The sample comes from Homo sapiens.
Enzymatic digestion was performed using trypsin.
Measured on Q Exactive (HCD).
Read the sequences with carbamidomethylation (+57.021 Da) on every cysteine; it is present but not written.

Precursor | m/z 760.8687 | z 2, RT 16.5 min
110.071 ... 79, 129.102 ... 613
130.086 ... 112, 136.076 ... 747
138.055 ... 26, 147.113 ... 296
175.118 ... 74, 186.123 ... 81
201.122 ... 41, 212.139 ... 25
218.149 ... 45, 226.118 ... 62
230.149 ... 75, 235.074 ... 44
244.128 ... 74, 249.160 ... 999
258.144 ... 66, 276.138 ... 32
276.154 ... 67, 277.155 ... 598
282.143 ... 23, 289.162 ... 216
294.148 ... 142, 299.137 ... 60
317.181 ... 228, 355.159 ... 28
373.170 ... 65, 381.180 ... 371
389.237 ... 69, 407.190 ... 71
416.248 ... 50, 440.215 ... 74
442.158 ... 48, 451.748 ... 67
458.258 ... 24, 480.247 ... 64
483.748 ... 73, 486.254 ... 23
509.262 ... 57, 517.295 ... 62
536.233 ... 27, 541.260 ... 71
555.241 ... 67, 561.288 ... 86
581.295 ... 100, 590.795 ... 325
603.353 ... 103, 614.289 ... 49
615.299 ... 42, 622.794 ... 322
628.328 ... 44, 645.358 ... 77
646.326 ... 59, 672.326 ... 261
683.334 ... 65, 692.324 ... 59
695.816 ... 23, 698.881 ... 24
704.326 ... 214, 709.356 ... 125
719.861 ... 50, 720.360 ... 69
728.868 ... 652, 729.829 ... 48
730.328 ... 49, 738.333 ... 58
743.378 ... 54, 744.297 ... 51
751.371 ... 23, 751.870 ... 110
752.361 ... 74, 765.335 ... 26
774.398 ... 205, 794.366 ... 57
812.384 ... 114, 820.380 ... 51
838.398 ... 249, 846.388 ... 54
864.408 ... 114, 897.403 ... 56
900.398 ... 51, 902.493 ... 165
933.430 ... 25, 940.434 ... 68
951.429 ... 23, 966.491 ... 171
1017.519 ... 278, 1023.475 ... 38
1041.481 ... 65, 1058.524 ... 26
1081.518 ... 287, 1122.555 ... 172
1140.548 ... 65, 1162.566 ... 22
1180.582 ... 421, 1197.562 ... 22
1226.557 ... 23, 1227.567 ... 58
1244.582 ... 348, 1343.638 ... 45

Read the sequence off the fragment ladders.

For precursor m/z 760.8687 and charge 2+: neutral mass 1519.723 Da.

From the C-terminus, the y series, with water plus one proton (19.018) as its origin:
y1 147.113: +128.095 = K
y2 294.148: +147.035 = M(+15.99)
y3 381.180: +87.032 = S
y4 480.247: +99.067 = V
y5 581.295: +101.048 = T
y6 709.356: +128.061 = Q
y7 838.398: +129.042 = E
y8 966.491: +128.093 = K
y9 1081.518: +115.027 = D
y10 1244.582: +163.064 = Y
Remaining mass between the last y ion and MH+: 276.15 = a gap that may be L/I + Y (this step gives no order)

The b series goes from the N-terminus, and its starting value is a proton (1.007):
b2 277.155: +276.148 = a gap that may be L/I + Y (this step gives no order)
b3 440.215: +163.060 = Y
b4 555.241: +115.026 = D
b5 683.334: +128.093 = K
b6 812.384: +129.050 = E
b7 940.434: +128.050 = Q
b8 1041.481: +101.047 = T
b9 1140.548: +99.067 = V
MH+ less water exceeds the last b ion by 362.17, corresponding to a gap (residues unknown)

Putting the steps together: [276.148 Da]YDKEQTVSM[Oxidation]K. This is not a full sequence.

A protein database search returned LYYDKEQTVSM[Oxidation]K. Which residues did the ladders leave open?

Gap 276.148 -> LY (276.147)
Total: 1519.723 Da calculated, 1519.723 Da from the precursor.

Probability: 0.99
Peak annotations: 147.113 is y(1), 294.148 is y(2), 381.180 is y(3), 480.247 is y(4), 581.295 is y(5), 709.356 is y(6), 838.398 is y(7), 966.491 is y(8), 483.748 is y(8)++, 1081.518 is y(9), 541.260 is y(9)++, 1244.582 is y(10), 622.794 is y(10)++, 704.326 is y(11)++, 277.155 is b(2), 440.215 is b(3), 555.241 is b(4), 683.334 is b(5), 812.384 is b(6), 940.434 is b(7), 1041.481 is b(8), 1140.548 is b(9), 614.289 is b(10)++, 129.102 is y(1)-H2O, 130.086 is y(1)-NH3, 230.149 is y(2)-CH4SO, 276.138 is y(2)-H2O, 317.181 is y(3)-CH4SO, 416.248 is y(4)-CH4SO, 517.295 is y(5)-CH4SO, 645.358 is y(6)-CH4SO, 692.324 is y(6)-NH3, 774.398 is y(7)-CH4SO, 820.380 is y(7)-H2O, 902.493 is y(8)-CH4SO, 451.748 is y(8)-CH4SO++, 1017.519 is y(9)-CH4SO, 509.262 is y(9)-CH4SO++, 1180.582 is y(10)-CH4SO, 1226.557 is y(10)-H2O, 590.795 is y(10)-CH4SO++, 1343.638 is y(11)-CH4SO, 672.326 is y(11)-CH4SO++, 695.816 is y(11)-NH3++, 794.366 is b(6)-H2O, 1023.475 is b(8)-H2O, 1122.555 is b(9)-H2O, 249.160 is a(2), 728.868 is precursor-CH4SO++, 751.870 is precursor-H2O++, 752.361 is precursor-NH3++, 201.122 is internal TV, 235.074 is internal SM[Oxidation], 244.128 is internal DK, 258.144 is internal KE, 355.159 is internal DKE-H2O, 373.170 is internal DKE, 407.190 is internal YDK, 442.158 is internal YYD, 536.233 is internal YDKE, 136.076 is Imm-Y